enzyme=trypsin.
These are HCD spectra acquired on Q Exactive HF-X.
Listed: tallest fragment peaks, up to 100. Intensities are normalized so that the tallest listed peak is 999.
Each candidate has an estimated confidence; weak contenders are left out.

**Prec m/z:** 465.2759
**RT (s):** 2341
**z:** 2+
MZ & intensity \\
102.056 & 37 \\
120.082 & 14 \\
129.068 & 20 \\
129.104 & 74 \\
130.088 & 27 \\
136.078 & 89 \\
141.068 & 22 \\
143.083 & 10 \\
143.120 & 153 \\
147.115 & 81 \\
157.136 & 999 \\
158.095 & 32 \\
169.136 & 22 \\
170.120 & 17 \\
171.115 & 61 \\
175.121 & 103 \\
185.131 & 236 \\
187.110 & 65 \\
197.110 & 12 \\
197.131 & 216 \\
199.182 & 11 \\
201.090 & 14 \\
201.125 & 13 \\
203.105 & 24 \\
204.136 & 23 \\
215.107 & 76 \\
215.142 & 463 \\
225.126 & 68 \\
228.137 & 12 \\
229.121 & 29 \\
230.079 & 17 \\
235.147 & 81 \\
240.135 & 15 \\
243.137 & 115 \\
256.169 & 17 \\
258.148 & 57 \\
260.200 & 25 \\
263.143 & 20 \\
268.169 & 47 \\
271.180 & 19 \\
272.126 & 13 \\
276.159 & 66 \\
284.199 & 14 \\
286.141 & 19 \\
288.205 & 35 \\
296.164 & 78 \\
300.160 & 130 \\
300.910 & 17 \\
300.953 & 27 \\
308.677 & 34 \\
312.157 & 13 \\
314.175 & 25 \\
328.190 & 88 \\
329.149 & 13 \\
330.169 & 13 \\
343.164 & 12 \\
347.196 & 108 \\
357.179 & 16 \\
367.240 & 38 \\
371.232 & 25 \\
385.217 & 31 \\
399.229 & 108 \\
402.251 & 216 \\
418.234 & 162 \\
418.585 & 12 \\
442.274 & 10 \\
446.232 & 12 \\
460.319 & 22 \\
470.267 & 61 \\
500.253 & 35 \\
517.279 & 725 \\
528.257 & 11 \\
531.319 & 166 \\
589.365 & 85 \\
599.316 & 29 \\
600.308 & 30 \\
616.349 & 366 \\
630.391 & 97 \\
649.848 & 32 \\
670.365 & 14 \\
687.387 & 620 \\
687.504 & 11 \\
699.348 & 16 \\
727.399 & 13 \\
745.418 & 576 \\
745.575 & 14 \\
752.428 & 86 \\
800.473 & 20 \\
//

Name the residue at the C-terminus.
Lysine, K.

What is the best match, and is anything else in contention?
AIDVIAAEK
Assignment confidence: very strong, 99%

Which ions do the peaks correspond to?
147.115 → y1 +K
276.159 → y2 +E
347.196 → y3 +A
418.234 → y4 +A
531.319 → y5 +I
630.391 → y6 +V
745.418 → y7 +D
185.131 → b2 +AI
300.160 → b3 +D
399.229 → b4 +V
129.104 → y1-H2O
130.088 → y1-NH3
258.148 → y2-H2O
330.169 → y3-NH3
157.136 → a2
371.232 → a4
256.169 → IAA internal
272.126 → AAE internal
284.199 → VIA internal
328.190 → IDV internal
102.056 → E immonium
Likely interfering peptide: ELAVDNIR, 2+, precursor 465.26. Ions: y1 175.121, b2 243.137, y2 288.205, b3 314.175, y3 402.251, y4 517.279, y5 616.349, y6 687.387, y7 800.473